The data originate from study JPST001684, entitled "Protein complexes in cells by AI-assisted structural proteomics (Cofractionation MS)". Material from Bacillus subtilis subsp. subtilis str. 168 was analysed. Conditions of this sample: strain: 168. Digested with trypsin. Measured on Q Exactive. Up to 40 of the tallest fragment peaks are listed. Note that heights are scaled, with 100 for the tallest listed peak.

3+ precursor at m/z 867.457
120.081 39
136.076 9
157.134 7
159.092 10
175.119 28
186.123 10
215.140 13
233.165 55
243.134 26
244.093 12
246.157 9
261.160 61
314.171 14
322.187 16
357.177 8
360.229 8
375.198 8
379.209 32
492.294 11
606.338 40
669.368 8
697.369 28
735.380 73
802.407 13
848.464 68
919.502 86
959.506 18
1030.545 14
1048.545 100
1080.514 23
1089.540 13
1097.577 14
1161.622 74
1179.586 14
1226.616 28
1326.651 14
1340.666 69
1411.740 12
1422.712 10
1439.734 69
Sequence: IFVEAHPW[Trp->Kynurenin]IENVLEAIENLGFR
Match probability: 85%
Monoisotopic mass: 2599.3435 Da
Matched intensity: 86%
Backbone bonds with an ion: 16 of 21
Protein match: Sporulation-control protein spo0M (spo0M, P71088)
Protein's organism: Bacillus subtilis
Stretches of unproven order: I1-F2, E4-H6, P7-I9
Ions assigned:
imm F: 120.081
imm W: 159.092
y(1): 175.119
int. IE-CO: 215.140
a(2): 233.165
int. IE: 243.134
int. EN: 244.093
b(2): 261.160
int. LEA: 314.171
y(2): 322.187
int. IEN: 357.177
b(3): 360.229
y(3): 379.209
y(4): 492.294
y(5): 606.338
b(6): 697.369
y(6): 735.380
y(7): 848.464
y(8): 919.502
y(9): 1048.545
b(9): 1097.577
y(10): 1161.622
b(10): 1226.616
b(11): 1340.666
a(12): 1411.740
b(12)-NH3: 1422.712
b(12): 1439.734